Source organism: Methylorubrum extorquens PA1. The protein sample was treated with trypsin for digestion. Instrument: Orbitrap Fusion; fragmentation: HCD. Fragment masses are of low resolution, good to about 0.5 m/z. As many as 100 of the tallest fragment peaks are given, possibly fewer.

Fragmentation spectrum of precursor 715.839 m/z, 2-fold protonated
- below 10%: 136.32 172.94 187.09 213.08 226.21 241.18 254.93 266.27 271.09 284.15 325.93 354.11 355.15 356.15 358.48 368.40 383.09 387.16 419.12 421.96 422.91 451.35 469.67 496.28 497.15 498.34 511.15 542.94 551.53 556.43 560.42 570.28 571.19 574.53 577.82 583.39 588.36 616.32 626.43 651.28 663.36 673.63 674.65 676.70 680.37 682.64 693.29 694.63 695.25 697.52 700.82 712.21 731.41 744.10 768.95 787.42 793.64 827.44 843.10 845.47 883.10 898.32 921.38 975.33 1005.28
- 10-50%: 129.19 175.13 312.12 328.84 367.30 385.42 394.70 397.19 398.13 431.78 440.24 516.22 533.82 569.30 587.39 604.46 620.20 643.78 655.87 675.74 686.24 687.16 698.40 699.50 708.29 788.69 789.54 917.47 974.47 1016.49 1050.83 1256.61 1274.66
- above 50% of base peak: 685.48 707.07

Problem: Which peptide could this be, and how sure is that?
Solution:
1. [Gln->pyro-Glu]-QSLQEEEAMARR (0.99)

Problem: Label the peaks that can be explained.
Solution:
707.07  prec-H2O++
431.78  y7++
604.46  y5+
367.30  y6++
516.22  y4-NH3+
698.40  b6+
974.47  y8-NH3+
587.39  y5-NH3+
175.13  y1+
440.24  b4+
569.30  b5+
1256.61  b11+
312.12  b3+
284.15  a3+
845.47  y7-NH3+
560.42  y9++
827.44  b7+
898.32  b8+
680.37  b6-H2O+
496.28  y8++
975.33  y8-NH3+ M+1
588.36  y5-NH3+ M+1

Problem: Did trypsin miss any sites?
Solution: No cut occurred after R11, so the count is 1.

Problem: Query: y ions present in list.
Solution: y1, y5, y6, y7, y8 and y9.

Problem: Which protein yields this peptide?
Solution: Uncharacterized protein (TK0001_3013, A0A2N9AQH5), residues 134 to 145 (other genes whose proteins hold it: 1).